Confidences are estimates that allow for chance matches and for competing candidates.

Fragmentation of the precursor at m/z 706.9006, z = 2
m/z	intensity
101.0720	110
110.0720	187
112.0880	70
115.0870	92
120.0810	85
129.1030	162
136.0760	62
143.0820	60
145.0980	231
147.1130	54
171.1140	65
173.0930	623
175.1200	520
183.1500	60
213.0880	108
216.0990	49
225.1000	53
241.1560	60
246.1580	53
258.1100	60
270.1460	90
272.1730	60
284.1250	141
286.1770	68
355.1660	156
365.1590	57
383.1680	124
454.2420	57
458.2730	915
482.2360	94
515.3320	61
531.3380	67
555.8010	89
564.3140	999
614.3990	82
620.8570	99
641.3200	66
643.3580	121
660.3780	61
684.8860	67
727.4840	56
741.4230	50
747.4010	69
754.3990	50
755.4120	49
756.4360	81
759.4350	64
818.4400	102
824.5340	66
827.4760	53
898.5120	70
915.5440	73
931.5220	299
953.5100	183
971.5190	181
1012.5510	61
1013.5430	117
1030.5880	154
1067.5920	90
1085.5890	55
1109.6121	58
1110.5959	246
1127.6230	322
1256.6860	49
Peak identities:
- 175.1200: y1 +R
- 531.3380: y4 +SIR
- 660.3780: y5 +E
- 915.5440: y8 +AAI
- 458.2730: y8^2
- 1127.6230: y10 +PD
- 564.3140: y10^2
- 620.8570: y11^2 +I
- 173.0930: b2 +TA
- 286.1770: b3 +I
- 643.3580: y5-17
- 756.4360: y6-17
- 827.4760: y7-17
- 898.5120: y8-17
- 1012.5510: y9-18
- 1013.5430: y9-17
- 1109.6121: y10-18
- 1110.5959: y10-17
- 555.8010: y10-17^2
- 145.0980: a2
- 115.0870: int(AA-28)
- 143.0820: int(AA)
- 213.0880: int(PD)
- 258.1100: int(DAA)
- 284.1250: int(PDA)
- 112.0880: imm(R-17)
Top candidate: TAIPDAAIESIRR
ID confidence: almost certain
Modifications: none | Calculated monoisotopic mass: 1411.7783 Da | Precursor error: +5.9 ppm | Share of listed intensity explained: 61% | Bond coverage: 6 of 12 | From protein: Isocitrate dehydrogenase [NAD] subunit 2, mitochondrial (tca-4, Q7S9K8) | Taxon: Neurospora crassa | Neutral mass: 1411.787 Da | Order not shown by the fragments: T1-A2, P4-D5, A6-I8, S10-R12

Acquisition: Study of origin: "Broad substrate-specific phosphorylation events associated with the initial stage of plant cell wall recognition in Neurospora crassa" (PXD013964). The sample was prepared from Neurospora crassa. Experimental condition: strain: FGSC 2489; genotype: wild type; medium: Vogel's salts, pre-grown on 2% sucrose; treatment: D-xylose; dose: 2 mM; time: 2 minute. The proteins underwent trypsin digestion. Instrument = Q Exactive.